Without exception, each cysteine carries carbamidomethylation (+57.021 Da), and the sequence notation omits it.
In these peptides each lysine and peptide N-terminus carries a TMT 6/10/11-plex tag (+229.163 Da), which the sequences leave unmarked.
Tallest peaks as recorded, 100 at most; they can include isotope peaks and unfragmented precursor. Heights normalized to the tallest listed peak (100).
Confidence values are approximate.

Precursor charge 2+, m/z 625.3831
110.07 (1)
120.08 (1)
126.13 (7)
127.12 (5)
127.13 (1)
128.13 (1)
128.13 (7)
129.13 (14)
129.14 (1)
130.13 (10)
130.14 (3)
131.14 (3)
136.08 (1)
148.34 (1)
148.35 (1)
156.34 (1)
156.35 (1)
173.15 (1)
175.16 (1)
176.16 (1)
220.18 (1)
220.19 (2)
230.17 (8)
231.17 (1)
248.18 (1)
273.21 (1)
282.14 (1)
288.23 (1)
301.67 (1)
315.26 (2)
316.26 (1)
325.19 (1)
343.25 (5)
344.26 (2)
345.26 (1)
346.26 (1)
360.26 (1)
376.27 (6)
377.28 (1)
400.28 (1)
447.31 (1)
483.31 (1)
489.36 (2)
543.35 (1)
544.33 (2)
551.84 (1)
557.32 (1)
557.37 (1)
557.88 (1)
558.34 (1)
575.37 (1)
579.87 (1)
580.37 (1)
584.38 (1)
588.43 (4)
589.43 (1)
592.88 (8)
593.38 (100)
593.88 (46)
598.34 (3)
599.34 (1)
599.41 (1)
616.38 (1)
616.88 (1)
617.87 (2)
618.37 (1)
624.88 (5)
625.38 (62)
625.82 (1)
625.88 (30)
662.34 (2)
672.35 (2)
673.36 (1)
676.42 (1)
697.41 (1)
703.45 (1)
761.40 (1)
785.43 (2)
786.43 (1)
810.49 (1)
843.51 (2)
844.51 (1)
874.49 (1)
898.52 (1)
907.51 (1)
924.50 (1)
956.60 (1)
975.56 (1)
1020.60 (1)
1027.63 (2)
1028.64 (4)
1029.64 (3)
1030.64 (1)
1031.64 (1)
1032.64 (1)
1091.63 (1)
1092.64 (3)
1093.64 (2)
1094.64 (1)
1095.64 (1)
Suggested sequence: LGM(+15.99)DVIK - 0.90
Modified residues: oxidation on M3
Calculated monoisotopic mass: 1248.7517 Da
Error: -0.1 ppm
Matched intensity: 83%
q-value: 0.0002
Labelled peaks: 593.38 = prec-CH4SO²⁺; 625.38 = prec²⁺; 593.88 = prec-CH4SO²⁺ isotope; 625.88 = prec²⁺ isotope; 129.13 = reporter ion; 130.13 = reporter ion; 230.17 = cleaved tag; 126.13 = reporter ion; 128.13 = reporter ion; 376.27 = y1; 127.12 = reporter ion; 343.25 = b1; 588.43 = y3; 130.14 = reporter ion; 598.34 = b4-CH4SO; 131.14 = reporter ion; 315.26 = a1; 843.51 = y6-CH4SO; 489.36 = y2; 662.34 = b4; 344.26 = b1 isotope; 400.28 = b2; 810.49 = b6-CH4SO; 703.45 = y4; 697.41 = b5-CH4SO; 616.38 = prec-H2O²⁺; 589.43 = y3 isotope; 844.51 = y6-CH4SO isotope; 231.17 = cleaved tag isotope; 907.51 = y6; 316.26 = a1 isotope; 874.49 = b6; 761.40 = b5; 616.88 = prec-H2O²⁺ isotope; 377.28 = y1 isotope; 129.14 = reporter ion; 599.34 = b4-CH4SO isotope; 128.13 = reporter ion; 127.13 = reporter ion; 483.31 = b3-CH4SO

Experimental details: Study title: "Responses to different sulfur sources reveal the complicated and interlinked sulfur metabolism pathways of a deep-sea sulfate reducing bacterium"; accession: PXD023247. The biological source of the sample is Oceanidesulfovibrio marinus. Proteolysis: trypsin. Instrument: Q Exactive Plus (fragmentation by HCD).